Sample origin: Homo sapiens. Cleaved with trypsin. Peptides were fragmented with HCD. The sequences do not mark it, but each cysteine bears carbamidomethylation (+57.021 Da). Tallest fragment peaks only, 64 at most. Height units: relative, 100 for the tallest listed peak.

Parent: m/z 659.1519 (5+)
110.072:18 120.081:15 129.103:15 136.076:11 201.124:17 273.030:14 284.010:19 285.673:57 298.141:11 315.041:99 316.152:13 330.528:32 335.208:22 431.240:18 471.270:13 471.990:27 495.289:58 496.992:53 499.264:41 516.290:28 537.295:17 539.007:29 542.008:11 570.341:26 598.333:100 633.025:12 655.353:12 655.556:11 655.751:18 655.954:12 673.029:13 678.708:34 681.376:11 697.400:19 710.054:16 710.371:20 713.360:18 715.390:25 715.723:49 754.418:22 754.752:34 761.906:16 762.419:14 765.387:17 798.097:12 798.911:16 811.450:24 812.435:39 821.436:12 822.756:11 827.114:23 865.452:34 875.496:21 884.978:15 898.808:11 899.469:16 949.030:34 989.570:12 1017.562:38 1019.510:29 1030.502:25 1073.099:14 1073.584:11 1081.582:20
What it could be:
1. VNREVVDSMVQHFKVTIFGDRRPVYDGK	probable
Elemental formula: C146H231N43O42S
Calculated mass: 3290.6982 Da
Mass error: +7.5 ppm
Matched intensity: 32%
Source protein: Protein argonaute-3 (AGO3, Q9H9G7)
Protein positions: 62-89
Taxon: Homo sapiens
Stretches of unproven order: V1-E4, V10-V15, T16-I17, F18-K28
Marked peaks: {"immonium H": 110.072, "immonium F": 120.081, "y1-H2O": 129.103, "immonium Y": 136.076, "a4": 471.270, "b4": 499.264, "a5": 570.341, "b5": 598.333, "y11(2+)": 655.353, "parent-H2O(5+)": 655.556, "parent-NH3(5+)": 655.751, "parent-NH3(5+) isotope": 655.954, "b6": 697.400, "y19(3+)": 754.752, "y13(2+)": 762.419, "b7": 812.435, "b15(2+)": 884.978, "y23(3+)": 898.808, "b8": 899.469, "b9": 1030.502, "y18-H2O(2+)": 1073.099, "y18-NH3(2+)": 1073.584}